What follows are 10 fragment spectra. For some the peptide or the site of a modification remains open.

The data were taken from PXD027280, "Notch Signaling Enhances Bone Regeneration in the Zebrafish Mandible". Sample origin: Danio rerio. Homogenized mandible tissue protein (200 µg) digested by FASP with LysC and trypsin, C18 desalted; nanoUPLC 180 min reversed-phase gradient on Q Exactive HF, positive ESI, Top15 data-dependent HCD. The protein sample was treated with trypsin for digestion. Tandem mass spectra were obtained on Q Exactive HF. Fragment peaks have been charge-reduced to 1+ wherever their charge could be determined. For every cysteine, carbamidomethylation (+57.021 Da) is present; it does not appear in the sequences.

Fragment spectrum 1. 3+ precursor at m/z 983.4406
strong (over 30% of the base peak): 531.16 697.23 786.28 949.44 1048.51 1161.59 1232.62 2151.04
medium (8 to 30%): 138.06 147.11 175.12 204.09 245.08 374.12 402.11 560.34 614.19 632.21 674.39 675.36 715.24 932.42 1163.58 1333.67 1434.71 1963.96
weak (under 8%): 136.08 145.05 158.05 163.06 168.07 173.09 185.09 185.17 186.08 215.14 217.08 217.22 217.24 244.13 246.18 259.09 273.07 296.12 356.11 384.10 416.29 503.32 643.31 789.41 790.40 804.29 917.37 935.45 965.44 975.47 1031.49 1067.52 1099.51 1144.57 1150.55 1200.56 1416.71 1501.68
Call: unknown

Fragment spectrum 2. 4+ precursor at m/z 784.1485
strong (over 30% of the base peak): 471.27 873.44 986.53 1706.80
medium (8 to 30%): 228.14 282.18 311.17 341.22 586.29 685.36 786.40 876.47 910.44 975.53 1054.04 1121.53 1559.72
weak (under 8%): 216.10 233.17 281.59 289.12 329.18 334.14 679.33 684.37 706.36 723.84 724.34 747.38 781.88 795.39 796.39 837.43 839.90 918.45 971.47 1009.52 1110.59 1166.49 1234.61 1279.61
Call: VTVFQQNQHYAENFIQSIISTVDPAQR
Match confidence: fairly confident
Mods: none | Elemental formula: C139H213N39O44 | Precursor error: +0.6 ppm | Source protein: Phosphoglucomutase-1 (pgm1, Q7SXW7)
Matched peaks:
| m/z | ion |
|---|---|
| 471.27 | y4 |
| 586.29 | y5 |
| 685.36 | y6 |
| 786.40 | y7 |
| 873.44 | y8 |
| 986.53 | y9 |
| 1559.72 | b13 |
| 1706.80 | b14 |
| 910.44 | b15^2 |
| 282.18 | b3-H2O |
| 216.10 | int QS |
| 311.17 | int IQS-H2O |
| 329.18 | int IQS |

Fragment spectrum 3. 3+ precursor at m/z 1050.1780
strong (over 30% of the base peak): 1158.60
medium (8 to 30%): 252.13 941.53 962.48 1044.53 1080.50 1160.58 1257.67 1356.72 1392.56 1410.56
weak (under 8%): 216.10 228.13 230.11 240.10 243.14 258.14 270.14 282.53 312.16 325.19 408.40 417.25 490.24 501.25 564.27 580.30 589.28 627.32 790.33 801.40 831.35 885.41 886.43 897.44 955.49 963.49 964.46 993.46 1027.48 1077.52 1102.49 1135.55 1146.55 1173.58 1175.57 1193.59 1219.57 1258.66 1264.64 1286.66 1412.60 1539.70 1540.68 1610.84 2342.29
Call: LNDHYELCDSYPATLVVPVTITDDELR
Match confidence: fairly confident
Mods: only the fixed ones | Elemental formula: C138H214N34O48S | Precursor error: +1.6 ppm | Source protein: Phosphatidylinositol-3,5-bisphosphate 3-phosphatase MTMR2 (mtmr2, A0JMK5)
Matched peaks:
| m/z | ion |
|---|---|
| 962.48 | y8 |
| 1158.60 | y10 |
| 1257.67 | y11 |
| 228.13 | b2 |
| 885.41 | b7 |
| 1410.56 | b11 |
| 1044.53 | y9-NH3 |
| 1392.56 | b11-H2O |
| 831.35 | b14-H2O^2 |
| 1135.55 | b20-H2O^2 |
| 243.14 | int EL |
| 252.13 | int PAT-H2O |
| 270.14 | int PAT |

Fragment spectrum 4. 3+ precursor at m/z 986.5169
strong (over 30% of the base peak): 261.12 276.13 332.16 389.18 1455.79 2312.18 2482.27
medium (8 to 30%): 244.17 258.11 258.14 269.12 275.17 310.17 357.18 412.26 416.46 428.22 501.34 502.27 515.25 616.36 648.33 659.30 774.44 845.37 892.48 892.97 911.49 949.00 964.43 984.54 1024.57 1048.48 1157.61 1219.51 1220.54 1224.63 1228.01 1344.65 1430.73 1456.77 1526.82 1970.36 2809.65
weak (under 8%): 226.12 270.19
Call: TVFQGLSQEALSACIQSLLHASDIIQK
Match confidence: fairly confident
Mods: only the fixed ones | Elemental formula: C129H213N35O42S | Precursor error: -1.3 ppm | Source protein: Conserved oligomeric Golgi complex subunit 3 (cog3, A0A8M1NPJ9)
Matched peaks:
| m/z | ion |
|---|---|
| 275.17 | y2 |
| 501.34 | y4 |
| 616.36 | y5 |
| 774.44 | y7 |
| 911.49 | y8 |
| 1024.57 | y9 |
| 892.48 | y16^2 |
| 949.00 | y17^2 |
| 984.54 | y18^2 |
| 2312.18 | y21 |
| 2482.27 | y23 |
| 258.14 | y2-NH3 |
| 1157.61 | b11-NH3 |

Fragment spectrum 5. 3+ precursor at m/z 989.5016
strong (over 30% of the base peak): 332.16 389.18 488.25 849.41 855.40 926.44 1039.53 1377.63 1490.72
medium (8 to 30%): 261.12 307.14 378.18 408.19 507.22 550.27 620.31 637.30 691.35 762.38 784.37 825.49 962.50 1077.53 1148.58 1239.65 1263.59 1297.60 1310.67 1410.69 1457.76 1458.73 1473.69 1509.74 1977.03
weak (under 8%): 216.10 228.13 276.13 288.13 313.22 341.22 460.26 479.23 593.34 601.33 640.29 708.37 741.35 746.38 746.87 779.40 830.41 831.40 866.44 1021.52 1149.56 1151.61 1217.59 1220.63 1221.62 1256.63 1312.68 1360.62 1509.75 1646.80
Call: GLHTAIDASQSTDLVFASILAAFSAATCK
Match confidence: confident
Mods: only the fixed ones | Elemental formula: C130H208N34O43S | Precursor error: -0.9 ppm | Source protein: Adenylate kinase 2, mitochondrial (ak2, Q1L8L9)
Matched peaks:
| m/z | ion |
|---|---|
| 307.14 | y2 |
| 408.19 | y3 |
| 479.23 | y4 |
| 550.27 | y5 |
| 637.30 | y6 |
| 784.37 | y7 |
| 855.40 | y8 |
| 926.44 | y9 |
| 1039.53 | y10 |
| 1239.65 | y12 |
| 1310.67 | y13 |
| 1457.76 | y14 |
| 593.34 | b6 |
| 708.37 | b7 |
| 779.40 | b8 |
| 866.44 | b9 |
| 1297.60 | b13 |
| 1410.69 | b14 |
| 1509.75 | b15 |
| 1021.52 | y10-H2O |
| 1221.62 | y12-H2O |
| 640.29 | b13-H2O^2 |
| 746.38 | b15-H2O^2 |
| 746.87 | b15-NH3^2 |

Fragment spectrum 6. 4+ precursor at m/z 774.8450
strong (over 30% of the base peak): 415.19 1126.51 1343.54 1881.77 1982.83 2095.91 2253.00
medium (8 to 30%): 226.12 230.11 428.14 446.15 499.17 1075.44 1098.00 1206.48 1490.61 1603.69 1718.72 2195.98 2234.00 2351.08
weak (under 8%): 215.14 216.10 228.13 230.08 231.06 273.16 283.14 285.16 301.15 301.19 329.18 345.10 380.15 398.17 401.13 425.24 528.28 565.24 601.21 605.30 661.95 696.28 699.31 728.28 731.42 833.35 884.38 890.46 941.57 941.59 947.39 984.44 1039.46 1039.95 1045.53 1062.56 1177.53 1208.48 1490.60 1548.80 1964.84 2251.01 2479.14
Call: DDNTATGAVGVLTYDLFHMQNHMCTER
Match confidence: confident
Mods: only the fixed ones | Elemental formula: C129H198N38O45S3 | Precursor error: -0.9 ppm | Source protein: Bryoporin-like isoform X1 (LOC100534815, A0AC58IAY8)
Matched peaks:
| m/z | ion |
|---|---|
| 565.24 | y4 |
| 696.28 | y5 |
| 833.35 | y6 |
| 947.39 | y7 |
| 1075.44 | y8 |
| 1206.48 | y9 |
| 1343.54 | y10 |
| 1490.61 | y11 |
| 1603.69 | y12 |
| 1718.72 | y13 |
| 1881.77 | y14 |
| 1982.83 | y15 |
| 2095.91 | y16 |
| 699.31 | y16^3 |
| 1098.00 | y17^2 |
| 1126.51 | y18^2 |
| 2351.08 | y19 |
| 2479.14 | y21 |
| 231.06 | b2 |
| 345.10 | b3 |
| 446.15 | b4 |
| 1964.84 | y15-H2O |
| 1039.46 | y16-H2O^2 |
| 1039.95 | y16-NH3^2 |
| 2234.00 | y18-H2O |
| 428.14 | b4-H2O |
| 499.17 | b5-H2O |
| 601.21 | b6-NH3 |
| 728.28 | b8-H2O |
| 884.38 | b10-H2O |
| 984.44 | b11-NH3 |
| 215.14 | int LT |
| 216.10 | int NT |
| 228.13 | int GAV |
| 230.08 | int DN |
| 230.11 | int ATG |
| 285.16 | int GAVG |
| 301.15 | int ATGA |
| 329.18 | int TGAV |
| 380.15 | int TYD |

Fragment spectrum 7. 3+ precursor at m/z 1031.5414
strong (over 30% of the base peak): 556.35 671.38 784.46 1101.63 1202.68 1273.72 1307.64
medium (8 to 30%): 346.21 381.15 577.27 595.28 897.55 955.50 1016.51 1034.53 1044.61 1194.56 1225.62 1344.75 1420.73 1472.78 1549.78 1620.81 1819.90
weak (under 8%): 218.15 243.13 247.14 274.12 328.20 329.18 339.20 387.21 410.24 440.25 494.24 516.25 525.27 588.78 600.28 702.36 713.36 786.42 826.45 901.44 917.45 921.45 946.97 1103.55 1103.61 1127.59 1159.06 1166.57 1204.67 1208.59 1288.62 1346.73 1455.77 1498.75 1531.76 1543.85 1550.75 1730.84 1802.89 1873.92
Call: ENHLTPGTALCLLEAQAATGFIIDPIQAK
Match confidence: confident
Mods: only the fixed ones | Elemental formula: C137H222N36O43S | Precursor error: +0.4 ppm | Source protein: Epiplakin isoform X1 (eppk1, A0AC58HX54)
Matched peaks:
| m/z | ion |
|---|---|
| 218.15 | y2 |
| 346.21 | y3 |
| 556.35 | y5 |
| 671.38 | y6 |
| 784.46 | y7 |
| 897.55 | y8 |
| 1044.61 | y9 |
| 1101.63 | y10 |
| 1202.68 | y11 |
| 1273.72 | y12 |
| 1344.75 | y13 |
| 1543.85 | y15 |
| 381.15 | b3 |
| 494.24 | b4 |
| 595.28 | b5 |
| 921.45 | b9 |
| 1034.53 | b10 |
| 1194.56 | b11 |
| 1307.64 | b12 |
| 1420.73 | b13 |
| 1549.78 | b14 |
| 1620.81 | b15 |
| 1819.90 | b17 |
| 328.20 | y3-H2O |
| 329.18 | y3-NH3 |
| 577.27 | b5-H2O |
| 1016.51 | b10-H2O |
| 588.78 | b11-H2O^2 |
| 1531.76 | b14-H2O |
| 1730.84 | b16-H2O |
| 1802.89 | b17-NH3 |
| 1873.92 | b18-NH3 |
| 243.13 | int LE |
| 274.12 | int LC |
| 339.20 | int PIQ |
| 387.21 | int LCL |
| 410.24 | int PIQA |
| 440.25 | int PGTAL |
| 516.25 | int CLLE |
| 600.28 | int PGTALC |

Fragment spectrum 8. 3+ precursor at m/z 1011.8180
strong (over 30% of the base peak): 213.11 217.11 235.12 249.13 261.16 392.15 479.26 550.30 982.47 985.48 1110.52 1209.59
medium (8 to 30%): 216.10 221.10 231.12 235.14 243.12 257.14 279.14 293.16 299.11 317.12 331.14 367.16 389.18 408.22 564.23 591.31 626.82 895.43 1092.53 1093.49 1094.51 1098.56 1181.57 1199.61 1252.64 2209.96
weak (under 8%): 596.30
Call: VGTDQLEELITAFEDYVQSMDVAAFNK
Match confidence: fairly confident
Mods: none | Elemental formula: C134H205N31O47S | Precursor error: -0.1 ppm | Source protein: Elongation factor 1-beta (eef1b2, Q7ZV16)
Matched peaks:
| m/z | ion |
|---|---|
| 261.16 | y2 |
| 408.22 | y3 |
| 479.26 | y4 |
| 550.30 | y5 |
| 895.43 | y8 |
| 982.47 | y9 |
| 1110.52 | y10 |
| 1209.59 | y11 |
| 985.48 | b9 |
| 1098.56 | b10 |
| 1199.61 | b11 |
| 1092.53 | y10-H2O |
| 1093.49 | y10-NH3 |
| 596.30 | b6-H2O |
| 1252.64 | b12-H2O |
| 216.10 | int QS |
| 392.15 | int FED |

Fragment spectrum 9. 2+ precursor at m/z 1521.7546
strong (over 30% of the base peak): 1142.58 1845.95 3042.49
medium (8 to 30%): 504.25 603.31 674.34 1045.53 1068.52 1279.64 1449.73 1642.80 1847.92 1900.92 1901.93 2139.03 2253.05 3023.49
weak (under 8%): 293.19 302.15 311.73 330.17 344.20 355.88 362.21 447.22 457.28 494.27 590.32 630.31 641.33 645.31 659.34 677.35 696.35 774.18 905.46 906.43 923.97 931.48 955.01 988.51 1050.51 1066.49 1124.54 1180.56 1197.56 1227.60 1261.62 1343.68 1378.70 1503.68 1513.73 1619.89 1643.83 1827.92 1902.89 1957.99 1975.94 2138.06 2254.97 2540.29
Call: LFTLDSLDYEPEAVAVHPGGGTVAVGGADGK
Match confidence: confident
Mods: none | Elemental formula: C135H208N34O46 | Precursor error: -1.2 ppm | Source protein: WD repeat domain 1 (wdr1, Q7ZVQ3)
Matched peaks:
| m/z | ion |
|---|---|
| 447.22 | y5 |
| 504.25 | y6 |
| 603.31 | y7 |
| 674.34 | y8 |
| 931.48 | y11 |
| 988.51 | y12 |
| 1045.53 | y13 |
| 1142.58 | y14 |
| 1279.64 | y15 |
| 1378.70 | y16 |
| 1449.73 | y17 |
| 1845.95 | y21 |
| 2138.06 | y23 |
| 2253.05 | y24 |
| 362.21 | b3 |
| 590.32 | b5 |
| 677.35 | b6 |
| 905.46 | b8 |
| 1068.52 | b9 |
| 1197.56 | b10 |
| 1900.92 | b17 |
| 1261.62 | y15-H2O |
| 1827.92 | y21-H2O |
| 1957.99 | y22-NH3 |
| 344.20 | b3-H2O |
| 457.28 | b4-H2O |
| 659.34 | b6-H2O |
| 1050.51 | b9-H2O |
| 330.17 | int TLD |
| 1901.93 | b17 isotope |

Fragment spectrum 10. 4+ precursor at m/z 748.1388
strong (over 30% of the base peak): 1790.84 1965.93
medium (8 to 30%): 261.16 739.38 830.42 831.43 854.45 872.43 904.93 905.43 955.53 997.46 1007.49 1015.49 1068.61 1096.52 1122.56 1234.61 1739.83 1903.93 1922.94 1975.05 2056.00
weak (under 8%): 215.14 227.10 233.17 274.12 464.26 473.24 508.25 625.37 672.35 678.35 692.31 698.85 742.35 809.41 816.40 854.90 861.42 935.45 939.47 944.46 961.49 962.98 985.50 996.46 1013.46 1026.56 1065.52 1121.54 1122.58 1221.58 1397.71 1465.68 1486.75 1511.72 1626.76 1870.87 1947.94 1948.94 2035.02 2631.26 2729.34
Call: RTSQAQSGQAPSHELETIITTQHEVLK
Match confidence: fairly confident
Mods: none | Elemental formula: C126H209N39O45 | Precursor error: -0.1 ppm | Source protein: Protein ERGIC-53 precursor (lman1, A0AB13A3S9)
Matched peaks:
| m/z | ion |
|---|---|
| 625.37 | y5 |
| 955.53 | y8 |
| 1068.61 | y9 |
| 1975.05 | y17 |
| 473.24 | b4 |
| 672.35 | b6 |
| 816.40 | b8 |
| 944.46 | b9 |
| 1015.49 | b10 |
| 508.25 | b10^2 |
| 1465.68 | b14 |
| 904.93 | b17^2 |
| 961.49 | b18^2 |
| 2035.02 | b19 |
| 2631.26 | b24 |
| 742.35 | b7-NH3 |
| 1790.84 | b17-H2O |
| 1903.93 | b18-H2O |
| 905.43 | b17^2 isotope |